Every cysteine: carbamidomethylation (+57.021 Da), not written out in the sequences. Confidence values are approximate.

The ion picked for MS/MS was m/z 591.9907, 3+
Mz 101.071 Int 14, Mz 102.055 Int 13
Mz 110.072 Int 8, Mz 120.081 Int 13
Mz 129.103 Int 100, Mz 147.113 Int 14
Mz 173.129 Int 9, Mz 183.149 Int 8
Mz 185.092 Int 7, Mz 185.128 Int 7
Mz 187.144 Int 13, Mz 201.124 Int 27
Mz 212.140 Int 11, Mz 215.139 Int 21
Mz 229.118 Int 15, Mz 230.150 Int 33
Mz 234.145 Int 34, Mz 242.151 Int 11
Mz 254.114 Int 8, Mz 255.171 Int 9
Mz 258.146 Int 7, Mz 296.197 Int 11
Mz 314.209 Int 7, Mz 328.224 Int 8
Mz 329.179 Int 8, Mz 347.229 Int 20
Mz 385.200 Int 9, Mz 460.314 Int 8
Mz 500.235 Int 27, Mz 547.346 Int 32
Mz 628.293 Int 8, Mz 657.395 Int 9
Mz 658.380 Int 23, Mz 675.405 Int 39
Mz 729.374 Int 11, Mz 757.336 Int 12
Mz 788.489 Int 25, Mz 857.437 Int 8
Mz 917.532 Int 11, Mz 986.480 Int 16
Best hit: TKPSSLDQEIQSLLSK
Est. probability: 99%
Precursor error: -1.0 ppm | Intensity explained: 81% | Bonds covered: 10 of 15 | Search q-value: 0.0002 | From protein: Glutathione peroxidase-like peroxiredoxin 2 (GPX2, P38143) | Residues: 147-162 | Taxon: Saccharomyces cerevisiae | Observed mass: 1772.950 Da | Order taken from the database: T1-K2, P3-D7
Fragment assignments:
m/z 101.07: Q immonium
m/z 102.06: E immonium
m/z 129.10: y1-H2O
m/z 147.11: y1
m/z 173.13: internal SL-CO
m/z 185.09: internal PS
m/z 201.12: internal SL
m/z 212.14: b2-H2O
m/z 229.12: internal LD
m/z 230.15: b2
m/z 234.15: y2
m/z 242.15: internal IQ
m/z 296.20: internal SLL-H2O
m/z 314.21: internal SLL
m/z 347.23: y3
m/z 460.31: y4
m/z 500.24: internal PSSLD
m/z 547.35: y5
m/z 628.29: internal PSSLDQ
m/z 657.40: y6-H2O
m/z 658.38: y6-NH3
m/z 675.41: y6
m/z 729.37: b7
m/z 788.49: y7
m/z 857.44: b8
m/z 917.53: y8
m/z 986.48: b9

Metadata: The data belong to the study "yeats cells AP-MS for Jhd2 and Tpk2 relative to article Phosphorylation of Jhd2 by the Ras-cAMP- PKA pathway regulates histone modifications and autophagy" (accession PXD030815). Biological source: Saccharomyces cerevisiae. The sample: material: affinity-purified protein complexes from cell lysate; medium: YPD rich medium; time: grown to OD600 1.0; extract: anti-FLAG or IgG bead affinity purification, on-bead trypsin digest. The enzyme used for digestion was trypsin. Spectra were acquired by HCD fragmentation; the instrument was Q Exactive HF.